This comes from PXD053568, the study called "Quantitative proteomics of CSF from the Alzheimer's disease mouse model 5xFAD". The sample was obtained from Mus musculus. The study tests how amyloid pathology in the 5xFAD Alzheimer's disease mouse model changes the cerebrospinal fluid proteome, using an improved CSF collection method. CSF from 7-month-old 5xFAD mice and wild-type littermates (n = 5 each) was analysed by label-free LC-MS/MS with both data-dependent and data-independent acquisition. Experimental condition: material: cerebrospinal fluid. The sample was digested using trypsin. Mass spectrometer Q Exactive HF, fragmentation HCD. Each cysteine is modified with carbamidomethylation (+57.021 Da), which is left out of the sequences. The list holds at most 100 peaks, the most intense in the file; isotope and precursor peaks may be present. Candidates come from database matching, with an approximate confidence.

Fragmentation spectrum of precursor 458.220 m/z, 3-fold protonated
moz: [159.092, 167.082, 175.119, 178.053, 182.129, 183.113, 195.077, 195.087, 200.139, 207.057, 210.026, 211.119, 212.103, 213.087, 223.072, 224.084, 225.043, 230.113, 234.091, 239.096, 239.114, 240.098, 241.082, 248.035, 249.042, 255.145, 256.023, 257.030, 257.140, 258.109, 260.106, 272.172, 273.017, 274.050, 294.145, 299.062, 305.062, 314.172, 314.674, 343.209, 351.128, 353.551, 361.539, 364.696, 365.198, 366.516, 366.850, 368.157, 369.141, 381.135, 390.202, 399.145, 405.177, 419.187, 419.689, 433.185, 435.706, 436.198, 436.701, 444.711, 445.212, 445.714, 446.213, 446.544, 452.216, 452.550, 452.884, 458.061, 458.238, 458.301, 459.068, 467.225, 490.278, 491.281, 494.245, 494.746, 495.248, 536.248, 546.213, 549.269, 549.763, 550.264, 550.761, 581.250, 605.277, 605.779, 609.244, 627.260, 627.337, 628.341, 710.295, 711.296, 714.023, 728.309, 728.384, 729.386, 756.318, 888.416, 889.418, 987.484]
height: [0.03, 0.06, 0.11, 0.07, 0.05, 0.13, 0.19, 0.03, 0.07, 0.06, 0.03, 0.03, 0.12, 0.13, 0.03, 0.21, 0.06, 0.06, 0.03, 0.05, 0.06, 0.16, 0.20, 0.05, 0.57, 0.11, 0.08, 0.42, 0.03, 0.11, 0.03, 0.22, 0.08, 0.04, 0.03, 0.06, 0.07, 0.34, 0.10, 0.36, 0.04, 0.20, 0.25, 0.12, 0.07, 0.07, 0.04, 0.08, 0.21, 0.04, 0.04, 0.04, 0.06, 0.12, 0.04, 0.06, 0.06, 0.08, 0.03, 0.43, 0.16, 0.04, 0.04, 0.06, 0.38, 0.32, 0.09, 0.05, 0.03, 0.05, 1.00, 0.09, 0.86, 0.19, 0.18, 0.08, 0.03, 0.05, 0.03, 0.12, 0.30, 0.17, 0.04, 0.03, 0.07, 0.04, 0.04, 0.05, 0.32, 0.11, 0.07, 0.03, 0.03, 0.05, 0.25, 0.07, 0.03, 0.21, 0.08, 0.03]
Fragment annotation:
- y(4), 490.278
- y(7) 2+, 444.711
- precursor-H2O 3+, 452.216
- y(3), 343.209
- y(5) 2+, 314.172
- precursor-H2O 3+ 13C, 452.550
- y(5), 627.337
- y(9)-NH3 2+, 549.763
- y(6), 728.384
- y(2), 272.172
- y(7), 888.416
- b(3)-NH3, 369.141
- b(2)-NH3, 241.082
- y(4) 13C, 491.281
- y(8) 2+, 494.245
- y(9)-NH3 2+ 13C, 550.264
- b(2)-H2O, 240.098
- y(7) 2+ 13C, 445.212
- y(9)-H2O 2+, 549.269
- y(6) 2+, 364.696
- y(1), 175.119
- b(2), 258.109
- y(5) 13C, 628.341
- y(2)-NH3, 255.145
- y(5) 2+ 13C, 314.674
- precursor-H2O 3+ 13C2, 452.884
- b(4)-H2O, 467.225
- b(3)-H2O, 368.157
- y(7)-NH3 2+, 436.198
- y(8) 2+ 13C, 494.746
- y(7) 13C, 889.418
- y(6) 13C, 729.386
- y(6) 2+ 13C, 365.198
- y(7)-H2O 2+, 435.706
- b(7)-H2O 2+, 433.185
- int(TH), 239.114
- a(2), 230.113
- b(6)-H2O, 728.309
- b(5)-H2O, 627.260
- y(9)-NH3 2+ 13C2, 550.761
- y(7) 2+ 13C2, 445.714
- int(CTH), 399.145
- y(7) 2+ 13C3, 446.213
- int(CTH-H2O), 381.135
- y(8) 2+ 13C2, 495.248
- y(7)-NH3 2+ 13C, 436.701
- int(VC), 260.106
- y(8), 987.484
- int(TH-CO), 211.119
- int(CTHF), 546.213
Proposed sequence: QEQVCTHFAPR (prob. 99%)
Organism: Mus musculus
Neutral mass: 1371.638 Da
Order taken from the database: Q1-E2